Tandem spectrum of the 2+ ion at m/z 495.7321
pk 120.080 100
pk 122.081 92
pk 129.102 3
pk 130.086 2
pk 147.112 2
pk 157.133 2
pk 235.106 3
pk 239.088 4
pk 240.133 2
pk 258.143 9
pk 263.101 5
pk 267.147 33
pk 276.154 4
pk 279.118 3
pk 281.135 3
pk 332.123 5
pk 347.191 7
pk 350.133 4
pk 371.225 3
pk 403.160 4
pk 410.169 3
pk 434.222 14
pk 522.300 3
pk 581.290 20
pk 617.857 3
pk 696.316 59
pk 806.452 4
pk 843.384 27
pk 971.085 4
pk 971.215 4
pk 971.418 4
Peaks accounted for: y1 +K 147.11; y2 +E 276.15; y3 +A 347.19; y4 +S 434.22; y5 +F 581.29; y6 +D 696.32; y7 +F 843.38; b3 +FFD 410.17; y1-18 129.10; y1-17 130.09; y2-18 258.14; a2 267.15; internal-FS 235.11; internal-FD 263.10; internal-DFS-18 332.12; internal-DFS 350.13; imm(F) 120.08
Candidate: FFDFSAEK
Posterior probability: 0.99
Modifications: none; Elemental formula: C48H63N9O14; Calculated monoisotopic mass: 989.4494 Da; Error: +0.2 ppm; Explained intensity: 69%; Neutral mass: 989.450 Da; Stretches of unproven order: none

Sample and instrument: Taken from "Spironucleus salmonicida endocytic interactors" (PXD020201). The sample was prepared from Spironucleus salmonicida. Experimental condition: extract: native anti-HA co-immunoprecipitation eluate. The digestion used trypsin. Measured on Orbitrap Fusion Lumos.